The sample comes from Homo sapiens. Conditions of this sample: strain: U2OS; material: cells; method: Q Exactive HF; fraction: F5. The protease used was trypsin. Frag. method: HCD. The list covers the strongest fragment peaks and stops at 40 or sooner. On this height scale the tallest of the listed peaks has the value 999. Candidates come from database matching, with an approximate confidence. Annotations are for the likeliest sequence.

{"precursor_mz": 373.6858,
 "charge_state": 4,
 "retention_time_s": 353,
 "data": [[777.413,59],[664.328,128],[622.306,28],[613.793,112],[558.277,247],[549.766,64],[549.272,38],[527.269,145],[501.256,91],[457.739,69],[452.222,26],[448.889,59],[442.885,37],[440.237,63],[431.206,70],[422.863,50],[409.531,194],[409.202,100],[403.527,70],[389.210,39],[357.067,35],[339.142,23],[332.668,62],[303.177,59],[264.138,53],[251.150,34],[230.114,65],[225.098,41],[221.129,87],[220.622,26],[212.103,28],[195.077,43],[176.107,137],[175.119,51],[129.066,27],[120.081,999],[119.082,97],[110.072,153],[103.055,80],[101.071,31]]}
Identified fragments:
120.081  F immonium
558.277  y9 2+
110.072  H immonium
527.269  y4
664.328  y5
613.793  y10-NH3 2+
501.256  y8 2+
221.129  a2
457.739  y7 2+
230.114  int TQ
549.766  y9-NH3 2+
440.237  y3
332.668  y5 2+
303.177  y2
777.413  y6
448.889  y11 3+
264.138  y4 2+
175.119  y1
225.098  int SH
389.210  y6 2+
549.272  y9-H2O 2+
251.150  int HL
101.071  Q immonium
622.306  y10 2+
212.103  int TQ-H2O
452.222  int NSHL
220.622  y3 2+
339.142  int NSH
Shortlist:
1) FTQNSHLHSHQR, probability 99%
PTMs: none | Calculated mass: 1490.7127 Da | Mass error: +0.9 ppm | Share of listed intensity explained: 75% | Bond coverage: 11 of 11 | Protein: Zinc finger protein 224 (ZNF224, Q9NZL3) | Residues whose order the peaks leave open: none